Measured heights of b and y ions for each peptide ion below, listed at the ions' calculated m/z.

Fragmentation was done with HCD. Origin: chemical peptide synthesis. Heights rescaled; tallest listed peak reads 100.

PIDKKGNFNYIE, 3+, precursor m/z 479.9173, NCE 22
BEGIN PEAKS
> 148.060 46 y1
> 211.144 5 b2
> 261.145 4 y2
> 326.171 2 b3
> 507.772 8 b9²⁺
> 589.304 100 b10²⁺
> 645.846 46 b11²⁺
END PEAKS

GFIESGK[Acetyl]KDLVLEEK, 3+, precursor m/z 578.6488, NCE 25
BEGIN PEAKS
> 205.097 12 b2
> 276.155 3 y2
> 318.181 5 b3
> 405.198 2 y3
> 447.224 1 b4
> 487.282 1 y8²⁺
> 502.756 2 b9²⁺
> 518.282 7 y4
> 559.298 2 b10²⁺
> 572.335 1 y9²⁺
> 600.845 7 y10²⁺
> 617.350 6 y5
> 644.361 33 y11²⁺
> 708.883 69 y12²⁺
> 730.435 2 y6
> 765.425 100 y13²⁺
> 845.461 2 y7
> 973.556 1 y8
> 1004.505 2 b9
> 1117.589 1 b10
END PEAKS

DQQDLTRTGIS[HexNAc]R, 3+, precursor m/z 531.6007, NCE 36
BEGIN PEAKS
> 175.119 12 y1
> 244.093 31 b2
> 372.151 1 b3
> 446.746 5 y6²⁺
> 465.230 1 y2
> 497.270 17 y7²⁺
> 553.812 48 y8²⁺
> 611.325 67 y9²⁺
> 635.336 4 y4
> 675.355 100 y10²⁺
> 736.384 6 y5
> 739.384 1 y11²⁺
> 1128.564 1 b10
END PEAKS

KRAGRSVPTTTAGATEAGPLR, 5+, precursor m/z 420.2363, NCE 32
BEGIN PEAKS
> 175.119 63 y1
> 193.132 40 y3²⁺
> 221.642 17 y4²⁺
> 257.161 2 y5²⁺
> 284.844 8 b8³⁺
> 288.203 35 y2
> 328.701 3 b6²⁺
> 378.235 27 b7²⁺
> 385.256 51 y3
> 428.577 3 b13³⁺
> 436.235 2 y9²⁺
> 442.277 100 y4
> 452.257 3 b14³⁺
> 477.286 22 b9²⁺
> 513.314 75 y5
> 527.809 11 b10²⁺
> 578.333 20 b11²⁺
> 613.852 14 b12²⁺
> 642.357 65 y6
> 677.881 24 b14²⁺
> 728.405 5 b15²⁺
> 743.405 15 y7
> 871.463 7 y9
END PEAKS

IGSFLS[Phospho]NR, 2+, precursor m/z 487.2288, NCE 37
BEGIN PEAKS
> 171.113 100 b2
> 175.119 76 y1
> 258.145 27 b3
> 289.162 42 y2
> 358.660 6 y5²⁺
> 456.160 15 y3
> 569.244 6 y4
> 860.366 8 y7
END PEAKS

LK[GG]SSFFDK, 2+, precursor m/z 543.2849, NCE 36
BEGIN PEAKS
> 147.113 25 y1
> 262.140 41 y2
> 356.229 6 b2
> 409.208 31 y3
> 443.261 4 b3
> 486.743 5 y7²⁺
> 530.293 2 b4
> 556.277 16 y4
> 643.309 20 y5
> 677.362 5 b5
> 730.341 100 y6
> 824.430 1 b6
> 972.479 23 y7
END PEAKS

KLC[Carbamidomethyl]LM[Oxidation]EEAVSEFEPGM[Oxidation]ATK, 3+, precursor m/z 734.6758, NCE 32
BEGIN PEAKS
> 147.113 8 y1
> 248.160 5 y2
> 310.657 12 y6²⁺
> 319.198 4 y3
> 396.193 3 b6²⁺
> 402.217 5 b3
> 460.714 11 b7²⁺
> 496.233 9 b8²⁺
> 515.301 10 b4
> 523.254 9 y5
> 589.283 4 b10²⁺
> 620.307 100 y6
> 662.336 11 b5
> 749.350 21 y7
> 791.379 15 b6
> 896.418 30 y8
> 920.422 22 b7
> 991.459 51 b8
> 1025.461 7 y9
> 1090.527 16 b9
> 1112.493 23 y10
> 1306.602 12 b11
END PEAKS

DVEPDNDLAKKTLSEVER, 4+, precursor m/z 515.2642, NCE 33
BEGIN PEAKS
> 175.119 18 y1
> 215.103 53 b2
> 304.162 6 y2
> 344.145 6 b3
> 366.698 1 y6²⁺
> 403.230 13 y3
> 425.254 4 y11³⁺
> 463.596 3 y12³⁺
> 481.269 15 y8²⁺
> 501.611 10 y13³⁺
> 532.273 13 y4
> 539.953 13 y14³⁺
> 545.317 12 y9²⁺
> 572.304 100 y15³⁺
> 580.835 16 y10²⁺
> 615.318 2 y16³⁺
> 619.305 61 y5
> 637.377 17 y11²⁺
> 694.891 14 y12²⁺
> 732.389 25 y6
> 751.912 16 y13²⁺
> 809.426 29 y14²⁺
> 833.436 34 y7
> 857.952 2 y15²⁺
> 961.531 10 y8
END PEAKS

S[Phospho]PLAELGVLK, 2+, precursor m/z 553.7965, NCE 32
BEGIN PEAKS
> 147.113 17 y1
> 260.197 16 y2
> 265.058 2 b2
> 359.265 2 y3
> 378.142 11 b3
> 416.287 9 y4
> 449.180 1 b4
> 470.297 16 y9²⁺
> 529.371 13 y5
> 658.413 20 y6
> 729.451 100 y7
> 842.535 19 y8
> 939.587 3 y9
END PEAKS